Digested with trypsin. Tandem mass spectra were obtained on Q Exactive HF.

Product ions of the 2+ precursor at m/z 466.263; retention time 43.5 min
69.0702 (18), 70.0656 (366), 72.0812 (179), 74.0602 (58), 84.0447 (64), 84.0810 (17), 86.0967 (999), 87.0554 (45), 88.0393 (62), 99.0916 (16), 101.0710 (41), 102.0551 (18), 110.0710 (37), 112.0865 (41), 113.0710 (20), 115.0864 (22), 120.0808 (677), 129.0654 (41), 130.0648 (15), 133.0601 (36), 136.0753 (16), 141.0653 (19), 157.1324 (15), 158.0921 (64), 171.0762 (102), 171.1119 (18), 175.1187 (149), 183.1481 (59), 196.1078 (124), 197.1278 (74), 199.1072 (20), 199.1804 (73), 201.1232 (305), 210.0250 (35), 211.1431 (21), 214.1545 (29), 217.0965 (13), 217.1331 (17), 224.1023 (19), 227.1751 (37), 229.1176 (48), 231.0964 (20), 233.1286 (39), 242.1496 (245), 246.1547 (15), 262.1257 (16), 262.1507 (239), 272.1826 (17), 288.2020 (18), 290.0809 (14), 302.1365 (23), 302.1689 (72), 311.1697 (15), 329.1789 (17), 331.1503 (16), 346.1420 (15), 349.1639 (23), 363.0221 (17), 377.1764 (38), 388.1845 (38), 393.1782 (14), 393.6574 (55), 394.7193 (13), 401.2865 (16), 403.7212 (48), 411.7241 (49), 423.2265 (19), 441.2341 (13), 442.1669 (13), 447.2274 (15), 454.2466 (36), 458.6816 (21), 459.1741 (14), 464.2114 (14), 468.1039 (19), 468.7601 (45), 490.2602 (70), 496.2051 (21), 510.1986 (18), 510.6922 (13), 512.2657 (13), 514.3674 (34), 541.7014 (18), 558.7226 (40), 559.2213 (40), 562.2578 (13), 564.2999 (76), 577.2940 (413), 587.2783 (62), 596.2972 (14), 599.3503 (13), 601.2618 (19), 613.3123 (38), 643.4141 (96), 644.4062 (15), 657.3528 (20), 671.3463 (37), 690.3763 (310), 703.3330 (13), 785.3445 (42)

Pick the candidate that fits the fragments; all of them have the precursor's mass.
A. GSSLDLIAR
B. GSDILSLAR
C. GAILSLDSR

Selected: C, GAILSLDSR.

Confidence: 99%
Peak annotations: 86.0967 -> imm(L/I), 88.0393 -> imm(D), 101.0710 -> a2, 112.0865 -> imm(R-17), 129.0654 -> b2, 158.0921 -> y1-17, 175.1187 -> y1, 214.1545 -> a3, 242.1496 -> b3, 262.1507 -> y2, 377.1764 -> y3, 490.2602 -> y4, 577.2940 -> y5, 690.3763 -> y6